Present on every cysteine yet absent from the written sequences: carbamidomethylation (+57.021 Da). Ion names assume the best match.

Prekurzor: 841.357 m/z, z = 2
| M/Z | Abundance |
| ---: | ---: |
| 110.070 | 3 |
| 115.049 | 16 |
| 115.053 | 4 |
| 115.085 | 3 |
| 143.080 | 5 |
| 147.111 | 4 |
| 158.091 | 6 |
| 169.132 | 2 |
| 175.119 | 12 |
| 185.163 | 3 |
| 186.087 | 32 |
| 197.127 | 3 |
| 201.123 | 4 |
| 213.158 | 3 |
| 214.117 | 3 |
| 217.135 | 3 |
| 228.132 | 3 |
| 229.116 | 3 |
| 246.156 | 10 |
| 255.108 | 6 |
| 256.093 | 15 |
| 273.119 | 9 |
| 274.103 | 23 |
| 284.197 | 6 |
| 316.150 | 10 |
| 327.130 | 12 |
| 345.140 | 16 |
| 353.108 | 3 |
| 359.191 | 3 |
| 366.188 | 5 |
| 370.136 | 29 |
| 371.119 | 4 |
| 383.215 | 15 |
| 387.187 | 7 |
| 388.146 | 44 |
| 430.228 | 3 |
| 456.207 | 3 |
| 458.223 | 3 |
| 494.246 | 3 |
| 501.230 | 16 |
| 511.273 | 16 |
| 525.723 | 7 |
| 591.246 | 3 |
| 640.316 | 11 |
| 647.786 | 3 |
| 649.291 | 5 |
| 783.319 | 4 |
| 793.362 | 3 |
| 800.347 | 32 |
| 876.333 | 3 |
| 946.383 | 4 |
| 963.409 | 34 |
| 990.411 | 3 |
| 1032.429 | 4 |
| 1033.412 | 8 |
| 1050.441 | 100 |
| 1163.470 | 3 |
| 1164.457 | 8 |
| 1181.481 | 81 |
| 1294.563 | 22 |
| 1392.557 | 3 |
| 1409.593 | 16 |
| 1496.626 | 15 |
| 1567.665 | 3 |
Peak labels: y1 = 175.119 | y2 = 246.156 | y3 = 383.215 | y4 = 511.273 | y5 = 640.316 | y6 = 800.347 | y7 = 963.409 | y8 = 1050.441 | y8^2 = 525.723 | y9 = 1181.481 | y9^2 = 591.246 | y10 = 1294.563 | y10^2 = 647.786 | y11 = 1409.593 | y12 = 1496.626 | y13 = 1567.665 | b1 = 115.049 | b2 = 186.087 | b3 = 273.119 | b4 = 388.146 | b5 = 501.230 | y3-NH3 = 366.188 | y4-NH3 = 494.246 | y6-NH3 = 783.319 | y7-NH3 = 946.383 | y8-H2O = 1032.429 | y8-NH3 = 1033.412 | y9-H2O = 1163.470 | y9-NH3 = 1164.457 | y11-NH3 = 1392.557 | b3-H2O = 255.108 | b4-H2O = 370.136 | a2 = 158.091 | int(DL-CO) = 201.123 | int(DL) = 229.116 | int(ASD-H2O) = 256.093 | int(ASD) = 274.103 | int(SDL) = 316.150 | int(ASDL) = 387.187 | H immonium = 110.070
Suggested sequence: [Carbamyl]-AASDLMSYCEQHAR
Conf.: near certain, 99%
Modified residues: carbamylation on the N-terminus | Chemical formula: C67H104N22O25S2 | Monoisotopic mass: 1680.6984 Da | Cleavages seen: 13 of 13 | Source protein: Guanine nucleotide-binding protein G(I)/G(S)/G(O) subunit gamma-7 (GNG7, O60262) | Protein's organism: Homo sapiens | Measured neutral mass: 1680.699 Da | Residues whose order the peaks leave open: none

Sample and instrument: This one is from Homo sapiens. Sample details: clinical group: histologically normal; time: adult; material: retina; extract: basic reversed-phase peptide fractionation; method: basic reversed-phase fractionation, LTQ Orbitrap Elite; fraction: 04. The proteins underwent trypsin digestion. Fragmentation: HCD.